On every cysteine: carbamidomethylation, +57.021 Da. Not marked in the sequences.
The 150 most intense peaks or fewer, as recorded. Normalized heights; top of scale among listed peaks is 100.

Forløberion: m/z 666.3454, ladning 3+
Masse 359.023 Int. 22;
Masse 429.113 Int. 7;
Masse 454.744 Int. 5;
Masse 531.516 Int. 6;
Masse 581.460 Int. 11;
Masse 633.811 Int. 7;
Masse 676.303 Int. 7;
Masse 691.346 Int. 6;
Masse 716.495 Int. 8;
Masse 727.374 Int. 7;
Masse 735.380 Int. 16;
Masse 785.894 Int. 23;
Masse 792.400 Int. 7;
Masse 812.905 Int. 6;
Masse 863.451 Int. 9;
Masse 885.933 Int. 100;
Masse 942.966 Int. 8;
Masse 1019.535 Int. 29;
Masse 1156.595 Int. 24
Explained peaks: {"633.811": "y12-H2O++", "691.346": "y6", "735.380": "y15++", "785.894": "y16++", "792.400": "y7", "863.451": "y8", "885.933": "y18++", "1019.535": "y10", "1156.595": "y11"}
Proposed peptides:
  IIAETGAGQHGVATATVCAR(me) (doubtful)
Observed mass: 1996.014 Da

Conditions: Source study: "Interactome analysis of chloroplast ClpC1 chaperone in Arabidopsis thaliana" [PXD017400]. Derived from Arabidopsis thaliana. In vivo substrate trapping of the chloroplast chaperone CLPC1 in Arabidopsis thaliana. Rosette leaf extracts from plants expressing STREPII-tagged CLPC1 wild type or a Walker B trap mutant were affinity purified and analysed by gel-slice LC-MS/MS to find enriched interactors. Sample details: material: rosette leaf, StrepTactin affinity eluate. Proteolysis: trypsin. MS used: Q Exactive.